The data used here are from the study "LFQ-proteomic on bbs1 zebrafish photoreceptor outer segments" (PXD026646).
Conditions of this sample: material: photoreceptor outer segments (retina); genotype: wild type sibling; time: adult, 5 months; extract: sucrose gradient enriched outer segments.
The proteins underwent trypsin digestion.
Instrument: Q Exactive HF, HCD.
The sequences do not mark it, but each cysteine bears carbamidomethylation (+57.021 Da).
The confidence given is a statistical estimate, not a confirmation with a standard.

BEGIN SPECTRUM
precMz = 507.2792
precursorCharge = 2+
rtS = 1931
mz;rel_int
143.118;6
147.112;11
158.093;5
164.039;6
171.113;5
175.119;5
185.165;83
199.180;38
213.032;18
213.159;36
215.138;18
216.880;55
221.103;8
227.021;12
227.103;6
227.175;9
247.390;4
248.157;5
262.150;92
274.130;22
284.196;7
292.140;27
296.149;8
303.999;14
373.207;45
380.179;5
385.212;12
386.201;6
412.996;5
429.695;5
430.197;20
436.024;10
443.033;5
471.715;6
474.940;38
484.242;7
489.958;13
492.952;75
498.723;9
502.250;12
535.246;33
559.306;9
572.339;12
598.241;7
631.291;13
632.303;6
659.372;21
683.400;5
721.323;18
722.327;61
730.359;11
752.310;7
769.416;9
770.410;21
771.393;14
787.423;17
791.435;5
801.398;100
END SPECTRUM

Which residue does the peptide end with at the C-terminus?
That is lysine (K).

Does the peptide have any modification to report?
No, there is none to report.

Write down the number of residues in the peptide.
Peptide length = 9 residues.

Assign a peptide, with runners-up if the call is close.
VIAVEEPEK
Probability correct: 99%

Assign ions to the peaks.
801.398 = y7 | 185.165 = a2 | 373.207 = y3 | 213.159 = b2 | 631.291 = y5 | 502.250 = y4 | 730.359 = y6 | 147.112 = y1 | 284.196 = b3 | 484.242 = y4-H2O

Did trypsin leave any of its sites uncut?
No site was missed.

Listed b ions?
b2 and b3.

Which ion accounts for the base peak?
You are looking at y7 at m/z 801.398, which corresponds to the last 7 residues (AVEEPEK), charge 1+.